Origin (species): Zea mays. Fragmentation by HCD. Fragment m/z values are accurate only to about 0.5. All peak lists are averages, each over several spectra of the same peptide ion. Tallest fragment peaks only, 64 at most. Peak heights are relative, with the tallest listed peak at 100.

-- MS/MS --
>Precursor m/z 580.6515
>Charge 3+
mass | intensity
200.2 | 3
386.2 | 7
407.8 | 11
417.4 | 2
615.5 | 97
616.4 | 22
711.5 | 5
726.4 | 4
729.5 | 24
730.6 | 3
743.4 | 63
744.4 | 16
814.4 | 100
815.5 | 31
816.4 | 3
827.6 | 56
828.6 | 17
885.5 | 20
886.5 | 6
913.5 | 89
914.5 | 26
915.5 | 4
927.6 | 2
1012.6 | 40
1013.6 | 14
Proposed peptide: RNDELDAVVLAQQLR, probability 0.99
Calculated monoisotopic mass: 1738.9326 Da; Backbone bonds with an ion: 6 of 14
Assignments:
386.2: b3
407.8: b7^2
615.5: y5
616.4: y5+i
711.5: y6-NH3
743.4: b6
744.4: b6+i
814.4: b7
815.5: b7+i
827.6: y7
828.6: y7+i
885.5: a8
913.5: b8
914.5: b8+i
1012.6: b9
1013.6: b9+i